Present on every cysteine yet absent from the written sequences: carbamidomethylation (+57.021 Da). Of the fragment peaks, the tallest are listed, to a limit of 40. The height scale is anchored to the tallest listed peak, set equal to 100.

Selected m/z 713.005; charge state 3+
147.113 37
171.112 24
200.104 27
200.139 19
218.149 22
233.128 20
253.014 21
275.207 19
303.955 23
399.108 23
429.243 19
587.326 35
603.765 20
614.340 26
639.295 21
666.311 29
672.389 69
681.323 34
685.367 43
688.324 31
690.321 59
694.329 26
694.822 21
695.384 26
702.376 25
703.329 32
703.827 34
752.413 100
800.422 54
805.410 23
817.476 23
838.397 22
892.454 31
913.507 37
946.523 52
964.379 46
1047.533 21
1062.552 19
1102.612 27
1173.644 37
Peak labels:
147.113  y1
275.207  y2
614.340  y5
800.422  y6
913.507  y7
964.379  b8
Interpretation: YGNKPEDCPYLWAHMKK [strong]
Chemical formula: C97H141N25O26S2
Calculated mass: 2135.9921 Da
Explained intensity: 17%
Bonds covered: 6 of 16
Order taken from the database: Y1-C8, P9-Y10, A13-M15

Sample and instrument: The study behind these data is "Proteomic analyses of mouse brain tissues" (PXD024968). In terms of species, the sample is from Mus musculus. Digestion protease: trypsin. Run on Q Exactive HF, fragmented with HCD.